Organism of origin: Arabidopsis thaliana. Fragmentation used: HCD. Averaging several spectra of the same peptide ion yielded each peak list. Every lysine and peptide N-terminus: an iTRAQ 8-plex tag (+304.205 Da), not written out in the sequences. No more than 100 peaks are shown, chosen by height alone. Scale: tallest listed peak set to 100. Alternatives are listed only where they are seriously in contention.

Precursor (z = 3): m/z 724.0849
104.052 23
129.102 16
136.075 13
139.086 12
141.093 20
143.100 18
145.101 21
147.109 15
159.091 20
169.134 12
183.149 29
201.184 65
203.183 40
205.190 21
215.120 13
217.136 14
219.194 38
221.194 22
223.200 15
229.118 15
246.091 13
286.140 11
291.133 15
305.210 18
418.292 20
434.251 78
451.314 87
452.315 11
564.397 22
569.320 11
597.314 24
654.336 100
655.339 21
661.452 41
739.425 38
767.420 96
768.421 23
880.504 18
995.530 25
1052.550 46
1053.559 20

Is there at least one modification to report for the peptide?
No, nothing to report.

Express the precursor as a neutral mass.
It is 2169.233 Da, since (m/z − 1.00728) × 3 gives that value.

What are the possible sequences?
1) EYGLIDGVIMNPLK, probability 99%

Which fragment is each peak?
104.052 M immonium, 136.075 Y immonium, 229.118 internal ID, 246.091 internal MN, 286.140 internal IDG, 305.210 whole tag, 434.251 b1, 451.314 y1, 452.315 y1 13C, 564.397 y2, 569.320 a2, 597.314 b2, 654.336 b3, 655.339 b3 13C, 661.452 y3, 739.425 a4, 767.420 b4, 768.421 b4 13C, 880.504 b5, 995.530 b6, 1052.550 b7, 1053.559 b7 13C

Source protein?
ATP-dependent Clp protease proteolytic subunit 5, chloroplastic (CLPP5, Q9S834), residues 277 to 290.